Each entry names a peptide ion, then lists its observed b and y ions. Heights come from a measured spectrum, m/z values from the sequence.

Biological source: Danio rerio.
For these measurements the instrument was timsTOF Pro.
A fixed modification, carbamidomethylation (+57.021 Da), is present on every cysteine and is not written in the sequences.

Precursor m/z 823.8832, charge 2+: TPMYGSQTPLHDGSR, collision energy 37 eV
262.151,"264"[y2] 319.172,"611"[y3] 330.148,"314"[b3] 434.199,"430"[y4] 493.212,"364"[b4] 571.258,"372"[y5] 637.265,"182"[b6] 765.324,"174"[b7]
781.395,"1000"[y7] 866.371,"174"[b8] 882.443,"380"[y8] 1010.501,"83"[y9] 1097.533,"289"[y10] 1154.555,"215"[y11] 1213.567,"273"[b11] 1317.618,"74"[y12]
1328.594,"74"[b12]

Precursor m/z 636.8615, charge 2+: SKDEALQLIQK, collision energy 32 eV
216.134,"157"[b2] 275.171,"780"[y2] 331.161,"390"[b3] 388.255,"346"[y3] 460.204,"535"[b4] 501.340,"1000"[y4] 531.241,"308"[b5] 629.398,"767"[y5]
644.325,"484"[b6] 742.482,"931"[y6] 772.384,"384"[b7] 813.519,"283"[y7] 885.468,"472"[b8] 942.562,"308"[y8] 998.552,"214"[b9] 1057.589,"296"[y9]
1126.610,"220"[b10]

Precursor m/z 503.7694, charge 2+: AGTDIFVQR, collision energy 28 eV
230.114,"28"[b3] 303.178,"133"[y2] 345.140,"213"[b4] 402.246,"444"[y3] 458.225,"150"[b5] 549.314,"1000"[y4] 605.293,"78"[b6] 662.398,"454"[y5]
777.425,"398"[y6] 832.420,"180"[b8] 878.473,"63"[y7] 935.495,"50"[y8]

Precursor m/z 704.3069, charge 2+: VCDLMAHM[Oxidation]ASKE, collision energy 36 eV
260.106,"528"[b2] 276.155,"281"[y2] 363.187,"416"[y3] 375.133,"438"[b3] 434.225,"1000"[y4] 488.217,"483"[b4] 581.260,"562"[y5] 619.258,"517"[b5]
690.295,"270"[b6] 718.319,"742"[y6] 789.356,"461"[y7] 827.354,"303"[b7] 920.396,"899"[y8] 1033.480,"225"[y9] 1132.458,"236"[b10] 1148.507,"225"[y10]
1308.538,"303"[y11]

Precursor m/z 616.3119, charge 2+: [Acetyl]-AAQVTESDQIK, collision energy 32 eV
260.197,"70"[y2] 313.151,"360"[b3] 388.255,"151"[y3] 412.219,"564"[b4] 503.282,"64"[y4] 513.267,"186"[b5] 590.314,"355"[y5] 719.357,"512"[y6]
729.341,"64"[b7] 820.405,"1000"[y7] 919.473,"634"[y8] 1047.532,"267"[y9] 1118.569,"58"[y10]

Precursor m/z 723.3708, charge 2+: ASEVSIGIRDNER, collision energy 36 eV
288.119,"309"[b3] 304.162,"296"[y2] 387.187,"776"[b4] 418.204,"1000"[y3] 474.219,"184"[b5] 533.231,"382"[y4] 644.325,"296"[b7] 689.333,"59"[y5]
802.417,"388"[y6] 859.438,"79"[y7] 913.510,"138"[b9] 972.522,"204"[y8] 1028.537,"290"[b10] 1142.580,"59"[b11] 1271.623,"230"[b12]

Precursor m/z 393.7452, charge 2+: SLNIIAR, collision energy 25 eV
246.156,"25"[y2] 315.166,"13"[b3] 359.240,"279"[y3] 428.250,"26"[b4] 472.324,"273"[y4] 586.367,"1000"[y5] 699.451,"78"[y6]

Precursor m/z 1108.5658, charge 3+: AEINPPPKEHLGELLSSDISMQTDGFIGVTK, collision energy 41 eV
248.160,"314"[y2] 314.171,"116"[b3] 404.250,"535"[y4] 428.214,"105"[b4] 517.334,"267"[y5] 525.267,"314"[b5] 664.403,"419"[y6] 706.862,"663"[b13++]
721.424,"372"[y7] 763.404,"1000"[b14++] 819.946,"384"[b15++] 836.451,"105"[y8] 863.462,"291"[b16++] 906.978,"244"[b17++] 937.499,"744"[y9] 964.492,"512"[b18++]
1021.012,"954"[y19++] 1021.034,"105"[b19++] 1064.550,"465"[b20++] 1065.557,"604"[y10] 1130.070,"291"[b21++] 1196.598,"256"[y11] 1283.630,"140"[y12] 1303.162,"570"[y24++]

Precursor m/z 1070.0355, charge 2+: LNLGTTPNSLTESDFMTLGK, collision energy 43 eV
204.134,"792"[y2] 228.134,"143"[b2] 317.218,"117"[y3] 341.218,"442"[b3] 398.240,"610"[b4] 418.266,"779"[y4] 499.287,"234"[b5] 549.307,"493"[y5]
600.335,"1000"[b6] 696.375,"338"[y6] 697.388,"545"[b7] 811.402,"624"[y7] 811.431,"117"[b8] 898.434,"480"[y8] 898.463,"403"[b9] 1011.547,"520"[b10]
1027.476,"312"[y9] 1112.595,"532"[b11] 1128.524,"870"[y10] 1328.669,"169"[b13] 1539.736,"312"[y14]

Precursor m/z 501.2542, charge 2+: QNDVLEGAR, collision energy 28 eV
303.178,"1000"[y3] 358.136,"164"[b3] 432.220,"149"[y4] 457.204,"358"[b4] 545.304,"776"[y5] 644.373,"194"[y6] 699.331,"373"[b6] 759.400,"940"[y7]
873.442,"1000"[y8]